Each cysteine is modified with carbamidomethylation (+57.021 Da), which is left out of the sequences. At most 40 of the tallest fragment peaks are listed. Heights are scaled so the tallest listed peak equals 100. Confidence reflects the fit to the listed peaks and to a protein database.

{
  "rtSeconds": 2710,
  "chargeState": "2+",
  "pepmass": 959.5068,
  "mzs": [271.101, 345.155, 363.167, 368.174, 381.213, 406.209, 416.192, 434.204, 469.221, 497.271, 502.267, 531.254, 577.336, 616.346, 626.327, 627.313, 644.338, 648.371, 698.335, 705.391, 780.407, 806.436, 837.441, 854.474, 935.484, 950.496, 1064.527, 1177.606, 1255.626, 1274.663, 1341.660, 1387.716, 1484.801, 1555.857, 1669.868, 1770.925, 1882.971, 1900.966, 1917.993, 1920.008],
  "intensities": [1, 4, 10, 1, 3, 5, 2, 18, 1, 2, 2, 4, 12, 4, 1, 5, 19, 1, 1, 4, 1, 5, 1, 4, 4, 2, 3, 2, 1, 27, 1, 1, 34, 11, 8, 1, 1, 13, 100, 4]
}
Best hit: FTNAPLPLEETGAPVSFK, confident
Calculated monoisotopic mass: 1916.9884 Da
Precursor mass error: +5.6 ppm
Cleavages seen: 14 of 17
Precursor neutral mass: 1916.999 Da
Peak annotations: 345.155 [b3-H2O+], 363.167 [b3+], 381.213 [y3+], 406.209 [a4+], 416.192 [b4-H2O+], 434.204 [b4+], 531.254 [b5+], 577.336 [y5+], 616.346 [a6+], 626.327 [b6-H2O+], 627.313 [b6-NH3+], 644.338 [b6+], 648.371 [y6+], 705.391 [y7+], 806.436 [y8+], 837.441 [b8-NH3+], 854.474 [b8+], 935.484 [y9+], 950.496 [precursor-H2O++], 1064.527 [y10+], 1177.606 [y11+], 1274.663 [y12+], 1341.660 [b13+], 1484.801 [y14+], 1555.857 [y15+], 1669.868 [y16+], 1770.925 [y17+], 1917.993 [precursor+]

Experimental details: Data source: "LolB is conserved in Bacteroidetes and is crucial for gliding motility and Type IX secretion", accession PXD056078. Sample: Flavobacterium johnsoniae. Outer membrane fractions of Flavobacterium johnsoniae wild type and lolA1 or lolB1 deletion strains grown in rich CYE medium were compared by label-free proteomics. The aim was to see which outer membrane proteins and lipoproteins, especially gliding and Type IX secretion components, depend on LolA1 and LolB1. The digestion used trypsin. These spectra were measured on timsTOF Pro.